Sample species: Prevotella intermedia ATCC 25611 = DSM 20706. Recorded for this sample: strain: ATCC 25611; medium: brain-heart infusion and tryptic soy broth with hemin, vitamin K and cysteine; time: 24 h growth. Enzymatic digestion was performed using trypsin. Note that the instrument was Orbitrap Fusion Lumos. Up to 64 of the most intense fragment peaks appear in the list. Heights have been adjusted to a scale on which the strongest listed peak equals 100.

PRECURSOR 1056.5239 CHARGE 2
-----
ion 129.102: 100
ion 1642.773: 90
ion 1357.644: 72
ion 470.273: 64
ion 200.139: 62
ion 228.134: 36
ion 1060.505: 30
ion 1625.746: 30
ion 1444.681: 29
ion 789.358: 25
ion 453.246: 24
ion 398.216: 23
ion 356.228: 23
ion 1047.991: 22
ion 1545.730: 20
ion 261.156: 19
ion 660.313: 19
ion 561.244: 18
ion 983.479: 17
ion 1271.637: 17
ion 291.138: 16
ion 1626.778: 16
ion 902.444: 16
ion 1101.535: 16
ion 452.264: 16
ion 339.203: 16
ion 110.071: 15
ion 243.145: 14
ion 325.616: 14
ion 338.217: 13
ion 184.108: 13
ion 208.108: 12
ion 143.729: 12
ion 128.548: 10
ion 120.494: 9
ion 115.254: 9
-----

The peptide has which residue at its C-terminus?
K, that is, lysine.

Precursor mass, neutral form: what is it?
Taking the proton mass 1.00728 off the m/z and then multiplying by 2 gives 2111.033 Da.

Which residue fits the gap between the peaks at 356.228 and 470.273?
It works out to 114.045, which fits asparagine (N) (residue mass 114.043).

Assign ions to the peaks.
129.102: y1-H2O
1642.773: y15
1357.644: y12
470.273: b4
200.139: a2
228.134: b2
1060.505: y9
1625.746: y15-NH3
1444.681: y13
789.358: y6
453.246: b4-NH3
398.216: y3
356.228: b3
1545.730: y14
261.156: y2
660.313: y5
561.244: y4
983.479: b18 2+
902.444: y7
452.264: b4-H2O
339.203: b3-NH3
110.071: immonium H
243.145: y2-H2O
338.217: b3-H2O

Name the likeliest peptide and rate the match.
- NLKNPTSPEAGTLEVM(diox)HNK (confidence 0.90)

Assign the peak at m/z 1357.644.
The signal at m/z 1357.644 corresponds to y12, namely the last 12 residues (PEAGTLEVMHNK), charge 1+.

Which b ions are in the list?
b2, b3, b4 and b18.

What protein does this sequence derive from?
Secretion protein (CTM53_06745, A0AAJ3RT95), residues 354 to 372; it is shared, with other genes numbering 13.

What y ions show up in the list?
y2, y3, y4, y5, y6, y7, y9, y12, y13, y14 and y15.